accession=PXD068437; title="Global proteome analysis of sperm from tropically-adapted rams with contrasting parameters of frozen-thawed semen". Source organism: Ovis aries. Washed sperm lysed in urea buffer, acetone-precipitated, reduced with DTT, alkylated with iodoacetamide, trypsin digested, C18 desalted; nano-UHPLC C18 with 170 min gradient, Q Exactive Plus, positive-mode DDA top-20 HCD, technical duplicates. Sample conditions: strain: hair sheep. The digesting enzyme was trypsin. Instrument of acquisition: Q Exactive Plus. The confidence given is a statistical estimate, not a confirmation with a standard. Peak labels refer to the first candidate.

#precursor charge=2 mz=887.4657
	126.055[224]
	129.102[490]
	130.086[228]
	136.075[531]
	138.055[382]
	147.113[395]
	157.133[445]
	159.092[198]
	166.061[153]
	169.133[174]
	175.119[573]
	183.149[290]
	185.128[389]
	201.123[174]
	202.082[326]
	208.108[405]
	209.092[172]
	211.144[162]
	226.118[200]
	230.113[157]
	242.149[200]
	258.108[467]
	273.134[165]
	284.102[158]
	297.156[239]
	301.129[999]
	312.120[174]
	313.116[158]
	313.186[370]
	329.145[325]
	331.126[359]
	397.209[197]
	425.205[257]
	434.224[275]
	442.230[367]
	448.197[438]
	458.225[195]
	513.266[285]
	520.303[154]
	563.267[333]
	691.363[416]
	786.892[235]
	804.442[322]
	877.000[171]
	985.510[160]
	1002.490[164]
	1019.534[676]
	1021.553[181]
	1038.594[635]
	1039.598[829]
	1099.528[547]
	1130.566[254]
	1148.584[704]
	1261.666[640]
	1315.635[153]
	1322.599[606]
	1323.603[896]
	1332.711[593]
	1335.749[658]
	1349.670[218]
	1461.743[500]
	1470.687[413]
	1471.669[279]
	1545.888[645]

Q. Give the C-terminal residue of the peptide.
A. It is lysine (K).

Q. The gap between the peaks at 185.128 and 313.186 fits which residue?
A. The two peaks differ by 128.058; this matches glutamine (Q), residue mass 128.059.

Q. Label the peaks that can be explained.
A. 147.113 is y1 +K, 434.224 is y4 +TAD, 563.267 is y5 +E, 691.363 is y6 +K, 804.442 is y7 +L, 1019.534 is y9 +SQ, 1148.584 is y10 +E, 1261.666 is y11 +L, 1332.711 is y12 +A, 1461.743 is y13 +E, 185.128 is b2 +AL, 313.186 is b3 +Q, 442.230 is b4 +E, 513.266 is b5 +A, 129.102 is y1-H2O, 130.086 is y1-NH3, 1130.566 is y10-H2O, 786.892 is y14-NH3(2+), 425.205 is b4-NH3, 157.133 is a2, 329.145 is internal QEA, 458.225 is internal LESQ

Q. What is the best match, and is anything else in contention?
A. ALQEALESQLKETADK (confidence 0.99)

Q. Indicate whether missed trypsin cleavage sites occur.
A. The peptide has 1, after K11.

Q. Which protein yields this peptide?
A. Leucine zipper protein 2 (LUZP2, A0AC11CNN8), residues 89 to 104.

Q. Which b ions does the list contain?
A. b2, b3, b4 and b5.